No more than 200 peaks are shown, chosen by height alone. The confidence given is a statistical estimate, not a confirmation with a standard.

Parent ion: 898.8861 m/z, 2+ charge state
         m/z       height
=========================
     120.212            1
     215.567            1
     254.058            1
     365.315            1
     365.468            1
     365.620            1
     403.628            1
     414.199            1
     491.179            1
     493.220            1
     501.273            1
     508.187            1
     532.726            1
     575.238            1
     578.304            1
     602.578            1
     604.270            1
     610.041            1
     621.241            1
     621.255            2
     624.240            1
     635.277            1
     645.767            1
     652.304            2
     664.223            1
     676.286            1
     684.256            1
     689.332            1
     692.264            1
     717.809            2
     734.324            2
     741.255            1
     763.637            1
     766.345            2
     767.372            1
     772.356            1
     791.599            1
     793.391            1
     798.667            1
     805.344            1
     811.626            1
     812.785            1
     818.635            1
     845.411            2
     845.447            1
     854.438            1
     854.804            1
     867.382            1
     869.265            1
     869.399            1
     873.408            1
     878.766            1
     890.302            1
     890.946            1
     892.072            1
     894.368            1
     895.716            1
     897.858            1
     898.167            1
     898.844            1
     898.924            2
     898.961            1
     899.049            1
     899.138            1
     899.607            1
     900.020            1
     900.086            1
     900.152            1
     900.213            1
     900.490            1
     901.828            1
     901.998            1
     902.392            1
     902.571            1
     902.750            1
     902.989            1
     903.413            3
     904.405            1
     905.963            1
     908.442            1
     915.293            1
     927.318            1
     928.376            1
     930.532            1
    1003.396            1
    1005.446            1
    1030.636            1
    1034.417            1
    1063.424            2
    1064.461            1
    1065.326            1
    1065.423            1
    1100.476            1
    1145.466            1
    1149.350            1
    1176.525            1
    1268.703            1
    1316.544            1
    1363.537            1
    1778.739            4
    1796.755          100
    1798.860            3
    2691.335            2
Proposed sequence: GASFEELC[Carbamidomethyl]HNYAQDR (highly likely, 90%)
PTMs: carbamidomethylation on C8
Molecular formula: C75H109N23O27S
Calculated mass: 1795.7584 Da
Intensity explained: 65%
Bonds covered: 6 of 14
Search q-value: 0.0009
Taxon: Mus musculus
Precursor neutral mass: 1795.758 Da
Order taken from the database: G1-F4, Y11-R15
Assignments: 621.255: b6; 635.277: y5-17; 645.767: b11-18^2; 652.304: y5; 717.809: y11^2; 734.324: b7; 766.345: y6; 894.368: b8; 903.413: y7; 1063.424: y8; 1145.466: b10; 1176.525: y9; 1796.755: prec

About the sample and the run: The sample analysed here came from Mus musculus. Cleavage enzyme: trypsin. The instrument was timsTOF Pro.